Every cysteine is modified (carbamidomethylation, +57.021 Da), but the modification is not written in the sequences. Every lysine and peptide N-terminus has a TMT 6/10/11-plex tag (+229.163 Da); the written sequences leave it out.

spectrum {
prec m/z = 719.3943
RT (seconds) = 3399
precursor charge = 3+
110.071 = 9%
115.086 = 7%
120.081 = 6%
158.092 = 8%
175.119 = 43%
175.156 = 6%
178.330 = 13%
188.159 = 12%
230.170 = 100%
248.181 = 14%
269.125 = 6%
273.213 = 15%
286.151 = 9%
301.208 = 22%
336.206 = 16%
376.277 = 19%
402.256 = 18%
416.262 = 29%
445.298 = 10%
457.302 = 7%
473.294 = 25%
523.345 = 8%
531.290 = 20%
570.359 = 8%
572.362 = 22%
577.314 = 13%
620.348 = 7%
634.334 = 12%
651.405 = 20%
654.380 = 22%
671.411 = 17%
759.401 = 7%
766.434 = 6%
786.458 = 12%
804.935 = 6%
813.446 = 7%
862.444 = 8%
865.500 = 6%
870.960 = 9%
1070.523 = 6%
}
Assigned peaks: 175.119 y1+, 416.262 y3+, 531.290 y4+, 759.401 y6+, 301.208 b1+, 671.411 b4+, 336.206 b4++, 813.446 b12++, 870.960 b13++, 158.092 y1-NH3+, 286.151 y2-NH3+, 654.380 b4-NH3+, 577.314 b8-NH3++, 634.334 b9-NH3++, 804.935 b12-NH3++, 862.444 b13-NH3++, 273.213 a1+, 230.170 cleaved tag
Putative IDs:
- ARVDVERDNLLDDLQR	90%
Molecular formula: C87[13C]4H155N28[15N]O31; Monoisotopic mass: 2155.1548 Da; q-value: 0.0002; Source protein: Desmin (DES, P17661); Location: 174-189; Observed mass: 2155.161 Da; Stretches of unproven order: R2-D4, V5-L10, L11-D12, L14-Q15
Apparently also in the isolation window: ATAVVDGAFK, 2+, precursor 718.93. Ions: 376.277 y1+, 402.256 b2+, 473.294 b3+, 523.345 y2+, 572.362 b4+, 651.405 y4+, 766.434 y5+, 786.458 b6+, 865.500 y6+

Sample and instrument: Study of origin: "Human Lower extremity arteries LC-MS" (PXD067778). The sample analysed here came from Homo sapiens. Experimental condition: material: lower extremity artery. Enzyme used for proteolysis: trypsin. Instrument: TripleTOF 5600 (fragmentation by HCD).